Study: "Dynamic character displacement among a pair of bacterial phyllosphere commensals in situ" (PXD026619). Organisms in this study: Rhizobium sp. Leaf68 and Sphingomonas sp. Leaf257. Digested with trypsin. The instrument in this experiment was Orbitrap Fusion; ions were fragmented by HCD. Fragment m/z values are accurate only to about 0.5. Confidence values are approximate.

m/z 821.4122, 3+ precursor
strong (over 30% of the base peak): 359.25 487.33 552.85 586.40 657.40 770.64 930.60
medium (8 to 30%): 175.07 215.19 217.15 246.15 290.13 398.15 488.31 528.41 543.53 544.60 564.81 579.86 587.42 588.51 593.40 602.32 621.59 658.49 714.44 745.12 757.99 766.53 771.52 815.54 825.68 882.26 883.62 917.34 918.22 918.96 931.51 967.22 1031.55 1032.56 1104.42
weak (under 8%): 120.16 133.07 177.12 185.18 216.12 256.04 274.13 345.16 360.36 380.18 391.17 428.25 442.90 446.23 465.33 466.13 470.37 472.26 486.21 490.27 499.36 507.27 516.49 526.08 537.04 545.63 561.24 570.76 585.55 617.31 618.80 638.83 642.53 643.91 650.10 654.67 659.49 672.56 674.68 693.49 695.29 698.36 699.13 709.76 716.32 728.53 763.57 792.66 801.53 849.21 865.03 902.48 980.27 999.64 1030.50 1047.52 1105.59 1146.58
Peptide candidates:
  FLHQGMTSSDVLDTC[+57.0215]LAVQLAR 99%
Modifications: carbamidomethylation on C15; Chemical formula: C105H172N30O34S2; Calculated mass: 2461.2094 Da; Error: +2.2 ppm; Matched intensity: 56%; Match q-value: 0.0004
Peak annotations: y1 +R (175.07) | y2 +A (246.15) | y3 +L (359.25) | y4 +Q (487.33) | y5 +V (586.40) | y6 +A (657.40) | y7 +L (770.64) | y8 +C[+57.0215] (930.60) | y9 +T (1031.55) | y10 +D (1146.58) | b3 +FLH (398.15) | b6 +QGM (714.44) | b8 +TS (902.48) | b10 +SD (1104.42) | b10(2+) (552.85) | b11(2+) +V (602.32) | b13(2+) +LD (716.32) | b3-H2O (380.18) | b11-H2O(2+) (593.40) | b14-H2O(2+) (757.99) | y3 isotope (360.36) | y4 isotope (488.31) | y5 isotope (587.42) | y6 isotope (658.49) | y7 isotope (771.52) | y8 isotope (931.51) | y9 isotope (1032.56) | b10 isotope (1105.59)